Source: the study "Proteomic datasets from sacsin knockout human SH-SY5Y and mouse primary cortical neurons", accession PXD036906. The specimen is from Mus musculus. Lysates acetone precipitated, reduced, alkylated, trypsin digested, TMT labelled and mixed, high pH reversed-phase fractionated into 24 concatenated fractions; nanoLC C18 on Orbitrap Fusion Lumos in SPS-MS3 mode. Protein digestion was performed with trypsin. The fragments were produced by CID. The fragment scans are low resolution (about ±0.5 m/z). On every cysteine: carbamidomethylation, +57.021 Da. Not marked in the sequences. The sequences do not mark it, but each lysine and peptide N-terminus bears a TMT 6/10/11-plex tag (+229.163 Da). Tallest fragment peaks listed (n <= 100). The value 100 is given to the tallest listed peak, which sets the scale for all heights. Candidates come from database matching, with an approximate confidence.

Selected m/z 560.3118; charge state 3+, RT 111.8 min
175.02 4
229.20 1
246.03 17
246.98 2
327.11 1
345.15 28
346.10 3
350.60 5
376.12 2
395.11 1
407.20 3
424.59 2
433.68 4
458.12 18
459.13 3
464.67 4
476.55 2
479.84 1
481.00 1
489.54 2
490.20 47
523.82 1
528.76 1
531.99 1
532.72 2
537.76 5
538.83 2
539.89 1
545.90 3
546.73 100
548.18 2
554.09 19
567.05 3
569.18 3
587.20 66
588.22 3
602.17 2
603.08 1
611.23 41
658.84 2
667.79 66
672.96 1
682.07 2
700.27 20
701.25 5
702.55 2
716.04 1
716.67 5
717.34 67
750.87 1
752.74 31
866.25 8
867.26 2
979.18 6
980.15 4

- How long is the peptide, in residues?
  Its length is 13 residues.

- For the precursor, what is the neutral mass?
  Neutral mass = 3 × (m/z − 1.00728) = 1677.914 Da.

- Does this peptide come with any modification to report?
  No modifications to list.

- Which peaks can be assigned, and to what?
  175.02 (y_1 +R) | 246.03 (y_2 +A) | 345.15 (y_3 +V) | 458.12 (y_4 +L) | 587.20 (y_5 +E) | 700.27 (y_6 +I) | 350.60 (y_6^2) | 407.20 (y_7^2 +L) | 464.67 (y_8^2 +D) | 567.05 (b_3 +SYS) | 866.25 (b_6 +PSD) | 433.68 (b_6^2) | 490.20 (b_7^2 +L) | 546.73 (b_8^2 +I) | 611.23 (b_9^2 +E) | 667.79 (b_10^2 +L) | 717.34 (b_11^2 +V) | 752.74 (b_12^2 +A) | 569.18 (y_5-H2O) | 537.76 (b_8-H2O^2) | 602.17 (b_9-H2O^2) | 658.84 (b_10-H2O^2) | 554.09 (p-H2O^3) | 459.13 (y_4+i) | 588.22 (y_5+i) | 701.25 (y_6+i) | 867.26 (b_6+i)

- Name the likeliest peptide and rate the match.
  SYSPSDLIELVAR
Conf.: secure, 99%

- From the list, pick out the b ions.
  b3, b6, b7, b8, b9, b10, b11 and b12.

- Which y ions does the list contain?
  y1, y2, y3, y4, y5, y6, y7 and y8.